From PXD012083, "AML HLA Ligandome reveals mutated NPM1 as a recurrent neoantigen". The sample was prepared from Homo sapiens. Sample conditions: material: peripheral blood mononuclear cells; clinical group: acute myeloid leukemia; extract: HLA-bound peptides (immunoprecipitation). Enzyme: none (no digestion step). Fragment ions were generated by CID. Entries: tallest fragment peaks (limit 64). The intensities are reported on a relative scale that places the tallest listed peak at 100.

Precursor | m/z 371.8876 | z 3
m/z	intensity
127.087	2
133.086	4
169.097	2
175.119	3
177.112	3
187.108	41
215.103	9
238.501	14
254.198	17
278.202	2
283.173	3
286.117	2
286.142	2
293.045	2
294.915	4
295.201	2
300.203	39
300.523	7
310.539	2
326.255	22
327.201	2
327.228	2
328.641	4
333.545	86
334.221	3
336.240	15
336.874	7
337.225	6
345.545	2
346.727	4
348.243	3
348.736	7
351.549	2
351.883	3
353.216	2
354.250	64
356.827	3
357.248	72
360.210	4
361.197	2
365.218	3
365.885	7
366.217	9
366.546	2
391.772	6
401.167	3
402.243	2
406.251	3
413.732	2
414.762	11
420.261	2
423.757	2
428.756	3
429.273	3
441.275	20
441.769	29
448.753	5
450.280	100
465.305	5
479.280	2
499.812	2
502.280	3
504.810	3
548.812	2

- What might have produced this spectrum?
  DVADLRRLR
Match probability: 99%

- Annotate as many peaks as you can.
  - 450.28: y7 2+
- 333.55: y8 3+
- 357.25: y5 2+
- 187.11: a2
- 441.77: y7-NH3 2+
- 441.28: y7-H2O 2+
- 414.76: y6 2+
- 366.22: parent-NH3 3+
- 215.10: b2
- 348.74: y5-NH3 2+
- 365.89: parent-H2O 3+
- 300.52: y7 3+
- 401.17: b4
- 406.25: y6-NH3 2+
- 175.12: y1
- 286.14: b3
- 413.73: b7 2+
- 499.81: y8 2+